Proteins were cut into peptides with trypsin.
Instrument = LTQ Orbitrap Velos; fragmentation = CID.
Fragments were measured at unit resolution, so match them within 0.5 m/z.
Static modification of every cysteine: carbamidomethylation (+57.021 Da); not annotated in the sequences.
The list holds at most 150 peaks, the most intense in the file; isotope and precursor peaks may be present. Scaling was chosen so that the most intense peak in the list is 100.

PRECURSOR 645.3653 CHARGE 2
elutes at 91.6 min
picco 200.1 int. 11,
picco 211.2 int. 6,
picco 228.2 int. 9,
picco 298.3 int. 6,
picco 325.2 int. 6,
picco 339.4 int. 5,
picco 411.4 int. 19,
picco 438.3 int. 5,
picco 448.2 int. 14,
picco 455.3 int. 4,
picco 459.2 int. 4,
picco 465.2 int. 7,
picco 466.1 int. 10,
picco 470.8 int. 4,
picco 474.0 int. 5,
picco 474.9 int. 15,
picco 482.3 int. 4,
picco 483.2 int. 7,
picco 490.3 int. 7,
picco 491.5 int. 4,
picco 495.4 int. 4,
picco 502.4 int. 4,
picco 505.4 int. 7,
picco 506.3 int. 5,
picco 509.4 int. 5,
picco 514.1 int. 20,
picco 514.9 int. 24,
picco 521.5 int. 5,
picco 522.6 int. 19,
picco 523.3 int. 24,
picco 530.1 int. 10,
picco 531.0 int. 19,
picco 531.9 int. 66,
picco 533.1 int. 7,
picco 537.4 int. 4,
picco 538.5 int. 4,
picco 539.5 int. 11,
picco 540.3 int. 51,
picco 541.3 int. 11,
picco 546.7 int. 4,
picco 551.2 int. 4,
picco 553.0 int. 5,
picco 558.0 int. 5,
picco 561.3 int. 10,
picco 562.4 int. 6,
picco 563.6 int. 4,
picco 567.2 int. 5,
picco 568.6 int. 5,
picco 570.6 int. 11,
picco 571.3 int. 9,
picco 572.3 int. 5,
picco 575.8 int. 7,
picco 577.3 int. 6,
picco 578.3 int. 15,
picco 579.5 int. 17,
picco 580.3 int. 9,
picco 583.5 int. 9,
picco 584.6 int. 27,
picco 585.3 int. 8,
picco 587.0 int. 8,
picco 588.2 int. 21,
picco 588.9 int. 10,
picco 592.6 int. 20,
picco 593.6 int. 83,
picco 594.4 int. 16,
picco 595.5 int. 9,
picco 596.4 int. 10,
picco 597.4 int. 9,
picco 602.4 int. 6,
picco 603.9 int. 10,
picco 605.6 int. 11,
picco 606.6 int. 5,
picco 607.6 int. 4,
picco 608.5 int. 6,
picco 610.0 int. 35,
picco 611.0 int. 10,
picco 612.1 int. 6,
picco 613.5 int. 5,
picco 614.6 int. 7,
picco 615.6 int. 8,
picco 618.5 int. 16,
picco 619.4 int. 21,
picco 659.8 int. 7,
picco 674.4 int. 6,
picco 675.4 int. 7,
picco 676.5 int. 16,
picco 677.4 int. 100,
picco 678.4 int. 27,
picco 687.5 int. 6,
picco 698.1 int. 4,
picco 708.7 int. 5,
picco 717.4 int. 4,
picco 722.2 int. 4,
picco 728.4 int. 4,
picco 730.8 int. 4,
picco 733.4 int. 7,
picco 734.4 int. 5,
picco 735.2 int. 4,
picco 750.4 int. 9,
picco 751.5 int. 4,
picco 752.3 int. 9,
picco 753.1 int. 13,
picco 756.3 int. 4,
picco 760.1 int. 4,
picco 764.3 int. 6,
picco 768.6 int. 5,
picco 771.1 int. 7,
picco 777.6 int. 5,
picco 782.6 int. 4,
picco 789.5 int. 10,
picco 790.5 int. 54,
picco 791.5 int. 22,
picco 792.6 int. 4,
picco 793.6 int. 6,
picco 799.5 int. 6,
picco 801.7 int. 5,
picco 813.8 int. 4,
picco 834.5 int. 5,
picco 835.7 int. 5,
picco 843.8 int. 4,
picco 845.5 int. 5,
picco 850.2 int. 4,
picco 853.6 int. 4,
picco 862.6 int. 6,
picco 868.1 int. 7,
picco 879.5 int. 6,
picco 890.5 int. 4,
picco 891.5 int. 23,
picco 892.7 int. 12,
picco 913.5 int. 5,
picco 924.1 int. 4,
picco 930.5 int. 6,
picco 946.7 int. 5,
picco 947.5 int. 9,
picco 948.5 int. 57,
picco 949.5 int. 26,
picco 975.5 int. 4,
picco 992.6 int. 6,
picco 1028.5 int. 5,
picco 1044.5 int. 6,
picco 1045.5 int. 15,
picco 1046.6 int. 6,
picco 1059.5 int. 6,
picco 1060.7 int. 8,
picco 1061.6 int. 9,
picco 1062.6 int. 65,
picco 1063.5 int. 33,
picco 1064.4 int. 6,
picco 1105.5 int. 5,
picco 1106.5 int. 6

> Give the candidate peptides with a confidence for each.
NLNGTLHELLR[+10.0083] (0.99)

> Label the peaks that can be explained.
y2 298.3, y3 411.4, y4 540.3, y5 677.4, y6 790.5, y7 891.5, y8 948.5, y8 2+ 474.9, y9 1062.6, y9 2+ 531.9, b2 228.2, b7 750.4, b8 879.5, b9 992.6, b10 1105.5, y8-H2O 930.5, y9-H2O 1044.5, y9-NH3 1045.5, b3-NH3 325.2, b5-H2O 482.3, b5-NH3 483.2, b7-NH3 733.4, b9-NH3 975.5, a2 200.1, y4 13C 541.3, y5 13C 678.4, b7 13C 751.5, y6 13C 791.5, y7 13C 892.7, y8 13C 949.5, y9-NH3 13C 1046.6, y9 13C 1063.5

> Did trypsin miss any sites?
None present.

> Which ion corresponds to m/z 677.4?
m/z 677.4 is labelled y5, which refers to the last 5 residues (HELLR), charge 1+.